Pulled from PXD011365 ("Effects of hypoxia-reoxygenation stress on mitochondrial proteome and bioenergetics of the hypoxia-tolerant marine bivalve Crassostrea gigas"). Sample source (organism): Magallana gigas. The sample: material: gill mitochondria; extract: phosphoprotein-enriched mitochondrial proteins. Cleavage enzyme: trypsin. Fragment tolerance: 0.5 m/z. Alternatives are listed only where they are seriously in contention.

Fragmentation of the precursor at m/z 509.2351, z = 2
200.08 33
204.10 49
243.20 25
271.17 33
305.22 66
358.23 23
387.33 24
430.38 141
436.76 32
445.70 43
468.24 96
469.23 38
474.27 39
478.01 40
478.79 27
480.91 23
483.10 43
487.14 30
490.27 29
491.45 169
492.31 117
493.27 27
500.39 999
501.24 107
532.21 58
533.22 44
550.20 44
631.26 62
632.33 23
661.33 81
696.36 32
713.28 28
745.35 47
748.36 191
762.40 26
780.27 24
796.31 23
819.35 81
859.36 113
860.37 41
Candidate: GTNNYYTGK
Confidence: 99%
Competing matches: nothing close
Calculated monoisotopic mass: 1016.4563 Da
Precursor error: -0.7 ppm
Matched intensity: 58%
Stretches of unproven order: G1-T2, G8-K9
Assignments: 204.10 = y2, 305.22 = y3, 430.38 = y7++, 468.24 = y4, 469.23 = y4 13C, 500.39 = prec-H2O++, 532.21 = b5-H2O, 550.20 = b5, 631.26 = y5, 632.33 = y5 13C, 713.28 = b6, 745.35 = y6, 796.31 = b7-H2O, 859.36 = y7, 860.37 = y7 13C